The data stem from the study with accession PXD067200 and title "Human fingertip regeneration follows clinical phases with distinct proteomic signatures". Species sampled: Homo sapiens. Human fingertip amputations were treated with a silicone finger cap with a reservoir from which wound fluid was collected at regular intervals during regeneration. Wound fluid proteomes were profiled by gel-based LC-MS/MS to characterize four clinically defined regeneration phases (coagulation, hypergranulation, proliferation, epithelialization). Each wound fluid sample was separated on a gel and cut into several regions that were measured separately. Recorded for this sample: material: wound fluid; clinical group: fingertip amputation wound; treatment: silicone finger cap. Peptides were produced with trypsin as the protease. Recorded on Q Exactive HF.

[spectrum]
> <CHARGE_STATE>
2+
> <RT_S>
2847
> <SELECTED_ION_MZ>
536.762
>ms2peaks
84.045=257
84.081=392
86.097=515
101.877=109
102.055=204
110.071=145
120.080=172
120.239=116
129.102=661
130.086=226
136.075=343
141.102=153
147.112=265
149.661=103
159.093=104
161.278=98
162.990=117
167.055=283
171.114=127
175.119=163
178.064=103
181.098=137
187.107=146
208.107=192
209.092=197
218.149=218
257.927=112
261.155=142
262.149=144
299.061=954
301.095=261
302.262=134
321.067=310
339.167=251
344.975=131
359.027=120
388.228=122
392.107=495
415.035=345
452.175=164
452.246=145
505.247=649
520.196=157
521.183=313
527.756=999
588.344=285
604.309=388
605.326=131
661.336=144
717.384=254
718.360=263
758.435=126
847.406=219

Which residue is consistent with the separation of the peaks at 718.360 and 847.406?
Observed 129.046, residue mass 129.043, matched to glutamate (E).

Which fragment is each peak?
{"imm(E-H2O)": 84.05, "imm(E)": 102.06, "imm(W)": 159.09, "y1": 175.12, "b2-H2O": 208.11, "b2-NH3": 209.09, "y2": 262.15, "b5-NH3": 452.18, "y4": 505.25, "parent-H2O^2": 527.76, "y5": 604.31, "y6": 661.34, "y7": 718.36, "y8": 847.41}

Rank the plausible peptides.
QPEGGVGWSR
Conf.: 0.99
Close rivals: -

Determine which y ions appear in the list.
y1, y2, y4, y5, y6, y7 and y8.

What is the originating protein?
Endosialin (CD248, Q9HCU0), residues 216 to 225.